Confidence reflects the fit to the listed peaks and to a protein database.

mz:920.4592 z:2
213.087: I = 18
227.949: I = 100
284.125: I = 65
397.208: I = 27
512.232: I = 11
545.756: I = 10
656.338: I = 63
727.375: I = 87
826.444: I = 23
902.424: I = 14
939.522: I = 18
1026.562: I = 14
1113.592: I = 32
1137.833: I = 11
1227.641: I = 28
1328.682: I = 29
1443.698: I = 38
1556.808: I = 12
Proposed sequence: DPALDTNSSLVAPSPEAR, probability 99%
Elemental formula: C77H126N22O30
Mass error: +1.5 ppm
Matched intensity: 78%
Bonds covered: 11 of 17
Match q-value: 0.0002
Order not shown by the fragments: D1-P2, P13-R18
Labelled peaks:
ion	m/z
b2	213.087
b3	284.125
b4	397.208
b5	512.232
y6	656.338
y7	727.375
y8	826.444
y9	939.522
y10	1026.562
y11	1113.592
y12	1227.641
y13	1328.682
y14	1443.698
y15	1556.808

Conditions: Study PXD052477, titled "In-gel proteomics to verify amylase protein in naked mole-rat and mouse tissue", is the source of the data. The study covers Mus musculus and Heterocephalus glaber. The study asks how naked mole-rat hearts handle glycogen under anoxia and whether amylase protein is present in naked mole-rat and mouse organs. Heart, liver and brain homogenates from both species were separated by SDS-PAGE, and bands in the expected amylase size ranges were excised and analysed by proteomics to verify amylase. The sample: extract: in-gel tryptic digest. Proteolysis: trypsin. The instrument was Orbitrap Exploris 480, and the fragmentation method was HCD.